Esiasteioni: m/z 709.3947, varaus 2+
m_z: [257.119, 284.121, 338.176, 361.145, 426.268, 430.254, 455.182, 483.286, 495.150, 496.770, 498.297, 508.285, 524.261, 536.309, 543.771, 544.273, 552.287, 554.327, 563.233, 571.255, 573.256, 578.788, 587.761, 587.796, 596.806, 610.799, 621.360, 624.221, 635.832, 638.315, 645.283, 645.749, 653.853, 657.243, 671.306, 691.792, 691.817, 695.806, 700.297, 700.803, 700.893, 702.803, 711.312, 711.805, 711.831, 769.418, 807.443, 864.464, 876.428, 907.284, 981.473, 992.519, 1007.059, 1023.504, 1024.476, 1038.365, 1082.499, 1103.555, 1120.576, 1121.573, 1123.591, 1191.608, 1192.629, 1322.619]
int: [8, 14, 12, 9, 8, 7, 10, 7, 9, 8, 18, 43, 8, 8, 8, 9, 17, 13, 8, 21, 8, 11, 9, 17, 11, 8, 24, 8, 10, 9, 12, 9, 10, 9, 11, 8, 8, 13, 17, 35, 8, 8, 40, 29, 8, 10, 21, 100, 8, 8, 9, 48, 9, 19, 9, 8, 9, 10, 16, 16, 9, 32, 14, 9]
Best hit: ILAQQGWLGLYR [very strong]
Molecular formula: C67H104N18O16
Error: -9.1 ppm
Cleavages seen: 8 of 11
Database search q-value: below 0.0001
Neutral mass: 1416.775 Da
Residues whose order the peaks leave open: G9-L10, Y11-R12
Fragment ions: int(QQ) 257.119, y2 338.176, b4 426.268, y8^2+ 496.770, y4 508.285, b5-H2O 536.309, y9-NH3^2+ 552.287, b5 554.327, y10-NH3^2+ 587.796, y5 621.360, precursor-NH3^2+ 700.893, y6 807.443, y7 864.464, y8 992.519, y9-NH3 1103.555, y9 1120.576, y9 13C 1121.573, y10 1191.608

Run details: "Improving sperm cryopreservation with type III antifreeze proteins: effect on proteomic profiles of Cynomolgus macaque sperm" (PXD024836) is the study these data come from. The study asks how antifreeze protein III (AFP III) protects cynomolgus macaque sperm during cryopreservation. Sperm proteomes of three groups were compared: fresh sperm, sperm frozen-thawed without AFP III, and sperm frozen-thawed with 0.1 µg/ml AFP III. Recorded for this sample: organism: Macaca fascicularis; material: sperm. Digestion protease: trypsin. The mass spectrometer was timsTOF Pro.